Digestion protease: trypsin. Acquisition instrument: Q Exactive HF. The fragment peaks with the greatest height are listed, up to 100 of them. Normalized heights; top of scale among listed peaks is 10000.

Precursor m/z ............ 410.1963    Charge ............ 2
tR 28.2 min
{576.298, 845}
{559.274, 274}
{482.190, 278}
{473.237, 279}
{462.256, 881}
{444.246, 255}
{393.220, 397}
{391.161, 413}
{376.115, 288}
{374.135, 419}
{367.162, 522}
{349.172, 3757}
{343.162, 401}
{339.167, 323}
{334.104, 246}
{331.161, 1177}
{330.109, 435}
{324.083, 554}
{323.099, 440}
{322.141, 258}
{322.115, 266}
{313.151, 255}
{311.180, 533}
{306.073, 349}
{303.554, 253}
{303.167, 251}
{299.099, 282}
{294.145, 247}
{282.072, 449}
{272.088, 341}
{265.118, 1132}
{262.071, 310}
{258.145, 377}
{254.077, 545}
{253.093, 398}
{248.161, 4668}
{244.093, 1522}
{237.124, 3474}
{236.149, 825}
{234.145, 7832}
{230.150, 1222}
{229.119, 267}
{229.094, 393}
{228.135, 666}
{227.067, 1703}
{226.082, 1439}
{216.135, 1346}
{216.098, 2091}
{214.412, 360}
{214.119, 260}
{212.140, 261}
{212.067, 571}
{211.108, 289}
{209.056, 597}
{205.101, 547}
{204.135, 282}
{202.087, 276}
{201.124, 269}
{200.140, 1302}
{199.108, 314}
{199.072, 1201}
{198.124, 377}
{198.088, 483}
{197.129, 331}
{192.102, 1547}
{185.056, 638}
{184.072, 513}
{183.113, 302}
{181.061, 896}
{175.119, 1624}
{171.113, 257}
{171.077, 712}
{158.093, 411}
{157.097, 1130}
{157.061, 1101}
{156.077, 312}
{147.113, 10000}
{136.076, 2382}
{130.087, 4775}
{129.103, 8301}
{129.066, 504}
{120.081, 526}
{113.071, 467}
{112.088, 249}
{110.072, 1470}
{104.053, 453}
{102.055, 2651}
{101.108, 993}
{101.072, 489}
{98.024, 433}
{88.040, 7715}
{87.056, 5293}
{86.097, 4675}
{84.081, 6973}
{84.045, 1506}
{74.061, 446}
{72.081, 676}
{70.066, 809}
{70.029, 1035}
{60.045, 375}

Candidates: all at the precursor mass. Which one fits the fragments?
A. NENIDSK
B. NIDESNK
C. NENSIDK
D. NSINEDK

Chosen: A (NENIDSK). Per candidate, the matched b and y ions number 6 for A, 3 for B, 4 for C and 1 for D.

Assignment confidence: 0.99
Peak identities:
immonium S 60.045
immonium E-H2O 84.045
immonium K-NH3 84.081
immonium L/I 86.097
a_1 87.056
immonium D 88.040
immonium K 101.108
immonium E 102.055
y_1-H2O 129.103
y_1-NH3 130.087
y_1 147.113
a_2 216.098
y_2-H2O 216.135
b_2-H2O 226.082
b_2-NH3 227.067
y_2 234.145
b_2 244.093
y_3-H2O 331.161
int NID 343.162
y_3 349.172
y_4-H2O 444.246
y_4 462.256
y_5-NH3 559.274
y_5 576.298